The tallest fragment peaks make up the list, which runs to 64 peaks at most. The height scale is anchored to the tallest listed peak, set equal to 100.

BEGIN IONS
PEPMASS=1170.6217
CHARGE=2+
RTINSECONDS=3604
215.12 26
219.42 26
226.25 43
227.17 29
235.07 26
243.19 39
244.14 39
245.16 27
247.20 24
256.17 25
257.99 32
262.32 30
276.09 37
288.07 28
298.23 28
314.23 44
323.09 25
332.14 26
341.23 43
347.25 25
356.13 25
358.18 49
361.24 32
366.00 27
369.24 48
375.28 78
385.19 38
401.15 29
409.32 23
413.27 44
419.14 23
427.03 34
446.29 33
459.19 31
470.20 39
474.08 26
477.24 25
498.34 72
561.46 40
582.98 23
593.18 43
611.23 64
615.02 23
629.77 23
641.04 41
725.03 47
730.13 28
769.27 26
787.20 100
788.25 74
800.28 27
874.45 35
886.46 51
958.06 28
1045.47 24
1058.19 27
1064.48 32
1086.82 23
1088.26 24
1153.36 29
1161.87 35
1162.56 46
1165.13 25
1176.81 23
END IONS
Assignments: y2 (262.32) | y3 (375.28) | y5 (561.46) | y7 (787.20) | b2 (243.19) | b3 (314.23) | b5 (498.34) | b6 (611.23) | y9-18 (1045.47) | b4-18 (409.32) | a2 (215.12) | precursor-18^2 (1161.87)
Possible identities:
* EIALAILLHTDSYLPEGELDK, 90%
Modified residues: none; Elemental formula: C106H170N24O35; Calculated monoisotopic mass: 2339.2260 Da; Mass error: +1.2 ppm; Protein: Putative phosphohydrolase YueE (yueE, O32098); Residues: 103-123; Protein's organism: Bacillus subtilis; Residues the ladder does not order: E1-I2, L4-A5, L7-L14, P15-E16, G17-E18, D20-K21

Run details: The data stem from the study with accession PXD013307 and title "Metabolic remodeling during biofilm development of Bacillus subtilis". Sample from Bacillus subtilis subsp. subtilis NCIB 3610 = ATCC 6051 = DSM 10. Experimental condition: strain: NCIB 3610; material: pellicle biofilm cells; time: 28 h. For digestion, trypsin was used. Peptides were fragmented with HCD. Expect fragment mass errors of up to 0.5 m/z.